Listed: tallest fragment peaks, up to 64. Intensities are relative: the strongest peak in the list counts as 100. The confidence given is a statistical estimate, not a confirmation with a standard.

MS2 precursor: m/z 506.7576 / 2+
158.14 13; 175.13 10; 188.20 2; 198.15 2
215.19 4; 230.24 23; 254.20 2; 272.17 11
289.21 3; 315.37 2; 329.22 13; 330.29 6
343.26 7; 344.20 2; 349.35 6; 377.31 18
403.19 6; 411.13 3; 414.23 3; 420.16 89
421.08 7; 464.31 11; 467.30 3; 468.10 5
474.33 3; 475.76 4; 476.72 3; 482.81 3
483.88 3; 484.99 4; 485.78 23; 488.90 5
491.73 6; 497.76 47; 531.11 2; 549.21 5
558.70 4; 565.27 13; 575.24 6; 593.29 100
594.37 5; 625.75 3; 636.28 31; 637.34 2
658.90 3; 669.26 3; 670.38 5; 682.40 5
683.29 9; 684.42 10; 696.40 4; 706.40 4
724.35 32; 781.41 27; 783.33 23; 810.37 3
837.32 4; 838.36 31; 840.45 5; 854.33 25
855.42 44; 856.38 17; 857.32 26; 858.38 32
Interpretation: [+229.1629]-FSEMGGR
ID confidence: very strong, 99%
PTMs: a TMT 6/10/11-plex tag on the N-terminus; Calculated monoisotopic mass: 1011.5011 Da; Error: -0.4 ppm; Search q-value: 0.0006; Protein: RNA helicase (PAPYR_3459, A0ABQ8UQV3); Location: 544-550; Species: Paratrimastix pyriformis; Observed mass: 1011.501 Da
Identified fragments:
158.14 13 y1-NH3; 175.13 10 y1; 188.20 2 none; 198.15 2 none
215.19 4 y2-NH3; 230.24 23 none; 254.20 2 none; 272.17 11 y3-NH3
289.21 3 y3; 315.37 2 none; 329.22 13 none; 330.29 6 none
343.26 7 none; 344.20 2 none; 349.35 6 a1; 377.31 18 b1
403.19 6 y4-NH3; 411.13 3 none; 414.23 3 none; 420.16 89 y4
421.08 7 y4 M+1; 464.31 11 b2; 467.30 3 none; 468.10 5 none
474.33 3 none; 475.76 4 none; 476.72 3 none; 482.81 3 none
483.88 3 none; 484.99 4 none; 485.78 23 none; 488.90 5 none
491.73 6 none; 497.76 47 parent-H2O 2+; 531.11 2 none; 549.21 5 y5
558.70 4 none; 565.27 13 a3; 575.24 6 b3-H2O; 593.29 100 b3
594.37 5 b3 M+1; 625.75 3 none; 636.28 31 y6; 637.34 2 y6 M+1
658.90 3 none; 669.26 3 none; 670.38 5 none; 682.40 5 none
683.29 9 none; 684.42 10 none; 696.40 4 a4; 706.40 4 b4-H2O
724.35 32 b4; 781.41 27 b5; 783.33 23 none; 810.37 3 a6
837.32 4 none; 838.36 31 b6; 840.45 5 none; 854.33 25 none
855.42 44 none; 856.38 17 none; 857.32 26 none; 858.38 32 none

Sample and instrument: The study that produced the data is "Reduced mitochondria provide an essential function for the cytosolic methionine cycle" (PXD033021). The sample was sourced from Paratrimastix pyriformis. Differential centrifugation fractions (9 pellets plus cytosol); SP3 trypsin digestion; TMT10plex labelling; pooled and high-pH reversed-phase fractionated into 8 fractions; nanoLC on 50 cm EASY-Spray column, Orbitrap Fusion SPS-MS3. Experimental condition: material: cells; tmt channels: differential centrifugation subcellular fractions (LOPIT). Proteins were subjected to digestion with trypsin. The spectra come from Orbitrap Fusion, and fragmentation was by CID. Fragments were measured at unit resolution, so match them within 0.5 m/z.